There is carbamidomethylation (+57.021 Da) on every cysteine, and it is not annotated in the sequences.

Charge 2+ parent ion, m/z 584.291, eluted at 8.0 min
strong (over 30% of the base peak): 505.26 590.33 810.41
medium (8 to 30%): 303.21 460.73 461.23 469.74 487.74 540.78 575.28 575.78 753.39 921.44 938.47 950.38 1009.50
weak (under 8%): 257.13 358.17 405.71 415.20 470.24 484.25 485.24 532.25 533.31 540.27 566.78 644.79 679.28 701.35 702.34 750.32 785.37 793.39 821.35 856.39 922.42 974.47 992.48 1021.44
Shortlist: {"SAAQGYGTEKR": "99%"}
Modifications: none | Formula: C48H78N16O18 | Cleavages seen: 8 of 10 | Observed mass: 1166.567 Da | Order not fixed by the main ion series: T8-E9, K10-R11
Marked peaks: 303.21: y2; 533.31: y4; 590.33: y5; 753.39: y6; 810.41: y7; 405.71: y7(2+); 938.47: y8; 469.74: y8(2+); 1009.50: y9; 505.26: y9(2+); 540.78: y10(2+); 358.17: b4; 415.20: b5; 793.39: y7-17; 921.44: y8-17; 460.73: y8-18(2+); 461.23: y8-17(2+); 992.48: y9-17; 575.28: parent-18(2+); 575.78: parent-17(2+); 257.13: int. AQG

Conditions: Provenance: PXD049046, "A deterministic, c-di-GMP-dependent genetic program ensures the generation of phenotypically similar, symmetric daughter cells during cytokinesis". The sample was prepared from Myxococcus xanthus. Experimental condition: material: cells; treatment: biotin 100 µM and cephalexin 35 µg/ml; time: 4 h; medium: 1% CTT liquid medium; extract: streptavidin enrichment of biotinylated proteins, on-bead tryptic digest. Peptides were generated by digestion with trypsin. Data were collected with HCD fragmentation on Orbitrap Exploris 480.